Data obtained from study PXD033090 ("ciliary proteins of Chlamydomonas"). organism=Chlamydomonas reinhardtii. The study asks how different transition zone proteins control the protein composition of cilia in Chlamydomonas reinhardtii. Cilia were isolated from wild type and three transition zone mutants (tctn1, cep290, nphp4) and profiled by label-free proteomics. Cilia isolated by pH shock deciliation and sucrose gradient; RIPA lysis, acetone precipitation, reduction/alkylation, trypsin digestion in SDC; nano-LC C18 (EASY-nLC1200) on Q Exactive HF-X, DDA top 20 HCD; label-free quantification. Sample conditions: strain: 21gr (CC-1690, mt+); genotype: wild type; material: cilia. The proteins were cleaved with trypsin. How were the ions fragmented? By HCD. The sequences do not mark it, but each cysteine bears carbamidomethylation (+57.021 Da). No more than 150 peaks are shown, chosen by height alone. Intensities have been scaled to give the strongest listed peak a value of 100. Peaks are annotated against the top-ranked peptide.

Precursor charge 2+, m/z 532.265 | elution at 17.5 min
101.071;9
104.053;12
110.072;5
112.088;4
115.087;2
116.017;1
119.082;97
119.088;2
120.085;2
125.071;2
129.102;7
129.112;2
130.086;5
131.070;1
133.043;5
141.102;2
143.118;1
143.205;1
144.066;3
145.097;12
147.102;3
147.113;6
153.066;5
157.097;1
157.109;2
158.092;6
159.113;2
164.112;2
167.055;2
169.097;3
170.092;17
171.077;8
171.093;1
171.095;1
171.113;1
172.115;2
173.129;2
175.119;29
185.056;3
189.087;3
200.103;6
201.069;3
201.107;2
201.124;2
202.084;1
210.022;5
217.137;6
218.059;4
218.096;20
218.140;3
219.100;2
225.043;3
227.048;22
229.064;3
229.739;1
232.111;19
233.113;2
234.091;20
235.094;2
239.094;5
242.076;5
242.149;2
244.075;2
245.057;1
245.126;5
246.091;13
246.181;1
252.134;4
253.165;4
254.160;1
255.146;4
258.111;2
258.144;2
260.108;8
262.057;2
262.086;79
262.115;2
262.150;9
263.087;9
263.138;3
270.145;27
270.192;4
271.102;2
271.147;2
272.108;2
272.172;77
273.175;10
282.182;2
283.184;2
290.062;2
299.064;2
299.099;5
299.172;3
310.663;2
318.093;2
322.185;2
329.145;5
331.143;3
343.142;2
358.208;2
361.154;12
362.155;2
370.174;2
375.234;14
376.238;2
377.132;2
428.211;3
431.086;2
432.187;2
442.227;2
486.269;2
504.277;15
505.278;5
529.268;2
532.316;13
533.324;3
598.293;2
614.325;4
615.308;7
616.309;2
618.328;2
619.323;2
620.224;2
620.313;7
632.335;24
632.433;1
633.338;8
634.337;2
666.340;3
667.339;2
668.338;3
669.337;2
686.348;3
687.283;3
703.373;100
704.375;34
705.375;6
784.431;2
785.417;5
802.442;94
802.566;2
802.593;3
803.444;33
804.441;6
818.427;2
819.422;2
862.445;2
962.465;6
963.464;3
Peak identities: {"175.119": "y1", "262.150": "y2", "375.234": "y3", "504.277": "y4", "632.335": "y5", "703.373": "y6", "802.442": "y7", "962.465": "y8", "262.086": "b2", "361.154": "b3", "432.187": "b4", "157.109": "y1-18", "158.092": "y1-17", "245.126": "y2-17", "358.208": "y3-17", "486.269": "y4-18", "614.325": "y5-18", "615.308": "y5-17", "686.348": "y6-17", "784.431": "y7-18", "785.417": "y7-17", "244.075": "b2-18", "343.142": "b3-18", "234.091": "a2", "143.118": "int VA-28", "171.113": "int VA", "173.129": "int LS-28", "200.103": "int AQ", "201.124": "int LS", "232.111": "int CV-28", "258.111": "int QE", "260.108": "int CV", "299.172": "int VAQ", "329.145": "int AQE", "331.143": "int CVA", "428.211": "int VAQE", "442.227": "int AQEL", "101.071": "imm. Q", "112.088": "imm. R-17", "129.112": "imm. R", "133.043": "imm. C(cam)", "201.107": "int AQ isotope", "233.113": "int CV-28 isotope", "235.094": "a2 isotope", "263.087": "b2 isotope", "362.155": "b3 isotope", "376.238": "y3 isotope", "505.278": "y4 isotope", "616.309": "y5-17 isotope", "633.338": "y5 isotope", "634.337": "y5 2nd isotope", "704.375": "y6 isotope", "705.375": "y6 2nd isotope", "803.444": "y7 isotope", "804.441": "y7 2nd isotope", "963.464": "y8 isotope"}
Peptide matches:
1) TCVAQELSR, probability 0.99
Modified residues: only the fixed ones | Formula: C42H74N14O16S | Calculated mass: 1062.5128 Da | Explained intensity: 54% | Precursor neutral mass: 1062.515 Da